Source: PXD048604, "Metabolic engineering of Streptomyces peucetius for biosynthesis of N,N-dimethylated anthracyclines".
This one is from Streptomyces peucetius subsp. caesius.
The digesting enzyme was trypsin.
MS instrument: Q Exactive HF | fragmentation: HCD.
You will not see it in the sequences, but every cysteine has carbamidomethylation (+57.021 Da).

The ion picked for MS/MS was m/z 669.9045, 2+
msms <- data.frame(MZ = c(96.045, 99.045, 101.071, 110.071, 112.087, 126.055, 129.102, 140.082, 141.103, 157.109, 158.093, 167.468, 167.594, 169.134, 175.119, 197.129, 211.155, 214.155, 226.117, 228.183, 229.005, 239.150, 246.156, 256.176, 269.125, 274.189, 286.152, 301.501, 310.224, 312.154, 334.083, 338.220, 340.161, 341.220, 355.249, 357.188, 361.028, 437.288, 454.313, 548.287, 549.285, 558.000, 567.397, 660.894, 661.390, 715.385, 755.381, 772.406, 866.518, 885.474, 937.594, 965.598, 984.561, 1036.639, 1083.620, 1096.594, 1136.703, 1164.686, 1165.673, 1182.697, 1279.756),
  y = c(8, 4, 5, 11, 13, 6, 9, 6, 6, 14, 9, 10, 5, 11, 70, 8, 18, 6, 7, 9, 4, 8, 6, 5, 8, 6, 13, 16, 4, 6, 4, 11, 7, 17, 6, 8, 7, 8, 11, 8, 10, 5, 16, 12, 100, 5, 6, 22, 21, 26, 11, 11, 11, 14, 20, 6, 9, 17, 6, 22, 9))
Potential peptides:
1. RVVVIGGGQVAQR 85%
2. RVVVLGGGQVAQR 15%
The I/L forms fit the peaks equally well.
PTMs: none | Elemental formula: C57H103N21O16 | Calculated mass: 1337.7892 Da | Intensity explained: 70% | Backbone bonds with an ion: 11 of 12 | Protein match: Uroporphyrinogen-III C-methyltransferase (cobA, A0ABY6I2D4) | Protein's organism: Streptomyces peucetius | Observed mass: 1337.794 Da | Order not fixed by the main ion series: G8-Q9
Explained peaks for the first candidate:
175.119,y1 +R
715.385,y7
772.406,y8 +G
885.474,y9 +I
984.561,y10 +V
1083.620,y11 +V
1182.697,y12 +V
256.176,b2 +RV
355.249,b3 +V
454.313,b4 +V
567.397,b5 +I
341.220,b7++ +GG
866.518,b9 +GQ
965.598,b10 +V
1036.639,b11 +A
1164.686,b12 +Q
157.109,y1-H2O
158.093,y1-NH3
286.152,y2-NH3
357.188,y3-NH3
755.381,y8-NH3
1165.673,y12-NH3
239.150,b2-NH3
338.220,b3-NH3
437.288,b4-NH3
228.183,a2
937.594,a10
660.894,prec-H2O++
661.390,prec-NH3++
101.071,imm. Q
112.087,imm. R-NH3